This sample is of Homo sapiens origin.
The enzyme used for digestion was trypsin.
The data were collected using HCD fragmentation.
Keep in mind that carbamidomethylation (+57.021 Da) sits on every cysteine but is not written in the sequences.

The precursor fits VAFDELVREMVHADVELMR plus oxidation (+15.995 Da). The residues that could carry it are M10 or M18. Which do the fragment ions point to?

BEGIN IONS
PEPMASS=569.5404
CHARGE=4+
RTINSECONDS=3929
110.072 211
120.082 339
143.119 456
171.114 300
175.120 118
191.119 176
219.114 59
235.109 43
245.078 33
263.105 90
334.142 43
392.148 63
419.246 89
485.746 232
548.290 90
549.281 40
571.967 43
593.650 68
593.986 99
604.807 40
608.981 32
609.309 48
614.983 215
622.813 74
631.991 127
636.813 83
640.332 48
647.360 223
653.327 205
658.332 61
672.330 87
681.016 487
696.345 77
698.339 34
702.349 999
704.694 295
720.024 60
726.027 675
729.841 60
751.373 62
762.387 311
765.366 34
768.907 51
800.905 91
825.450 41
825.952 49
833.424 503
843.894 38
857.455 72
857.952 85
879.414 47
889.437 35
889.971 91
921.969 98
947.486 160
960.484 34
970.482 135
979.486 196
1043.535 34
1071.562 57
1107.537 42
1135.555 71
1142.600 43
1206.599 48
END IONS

y8++ at 485.746, y6 at 762.387 and y7 at 833.424 will fit M10 but will not fit M18. The modified site is M10, giving VAFDELVREM(+15.99)VHADVELMR.

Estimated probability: 99%
Marked peaks:
immonium H 110.07
immonium F 120.08
a2 143.12
b2 171.11
y1 175.12
AF-CO internal 191.12
AF internal 219.11
FD-CO internal 235.11
DE internal 245.08
FD internal 263.11
AFD internal 334.14
FDE internal 392.15
y3 419.25
y8++ 485.75
y4 548.29
y14+++ 571.97
y15+++ 614.98
y5 647.36
y17+++ 702.35
y18+++ 726.03
y12++ 751.37
y6 762.39
y13-CH4SO++ 768.91
y13++ 800.91
y14-CH4SO++ 825.45
y14-CH4SO++ iso1 825.95
y7 833.42
y14++ 857.46
y14++ iso1 857.95
y15-CH4SO++ 889.97
y15++ 921.97
y16-CH4SO++ 947.49
y8 970.48
y16++ 979.49
b10-CH4SO 1142.60
b10 1206.60